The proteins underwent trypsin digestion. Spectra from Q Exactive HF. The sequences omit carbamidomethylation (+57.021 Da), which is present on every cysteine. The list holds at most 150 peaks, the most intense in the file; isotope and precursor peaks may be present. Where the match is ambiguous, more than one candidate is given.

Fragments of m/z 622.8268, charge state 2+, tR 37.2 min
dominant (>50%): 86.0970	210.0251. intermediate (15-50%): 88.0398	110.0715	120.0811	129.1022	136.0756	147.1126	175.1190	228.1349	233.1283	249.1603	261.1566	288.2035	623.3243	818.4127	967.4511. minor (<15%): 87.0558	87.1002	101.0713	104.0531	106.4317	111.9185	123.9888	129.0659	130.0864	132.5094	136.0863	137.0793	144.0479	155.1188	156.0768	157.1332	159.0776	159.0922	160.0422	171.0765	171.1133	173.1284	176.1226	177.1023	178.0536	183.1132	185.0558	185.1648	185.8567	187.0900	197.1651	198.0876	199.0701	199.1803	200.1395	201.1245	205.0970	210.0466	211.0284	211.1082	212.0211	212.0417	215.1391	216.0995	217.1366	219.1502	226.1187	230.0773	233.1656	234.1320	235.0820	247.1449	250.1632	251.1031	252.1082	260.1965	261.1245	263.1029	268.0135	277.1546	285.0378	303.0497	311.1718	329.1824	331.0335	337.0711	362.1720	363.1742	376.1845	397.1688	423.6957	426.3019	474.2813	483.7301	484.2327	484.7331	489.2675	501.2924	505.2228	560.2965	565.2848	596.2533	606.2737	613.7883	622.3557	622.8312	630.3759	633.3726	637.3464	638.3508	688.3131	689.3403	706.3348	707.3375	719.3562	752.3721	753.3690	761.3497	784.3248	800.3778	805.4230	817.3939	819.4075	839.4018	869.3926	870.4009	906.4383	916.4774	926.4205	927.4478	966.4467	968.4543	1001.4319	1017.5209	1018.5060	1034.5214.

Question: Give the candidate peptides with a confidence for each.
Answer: LNTVQEAIDNK (confidence 0.99)

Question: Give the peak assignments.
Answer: y(1) at 147.11, y(2) at 261.16, y(3) at 376.18, y(4) at 489.27, y(5) at 560.30, y(6) at 689.34, y(7) at 817.39, y(8) at 916.48, y(9) at 1017.52, b(2) at 228.13, b(3) at 329.18, y(1)-H2O at 129.10, y(1)-NH3 at 130.09, y(7)-NH3 at 800.38, b(2)-NH3 at 211.11, b(3)-H2O at 311.17, a(2) at 200.14, prec++ at 622.83, imm(L/I) at 86.10, imm(N) at 87.06, imm(D) at 88.04, imm(Q) at 101.07, imm(L/I) isotope at 87.10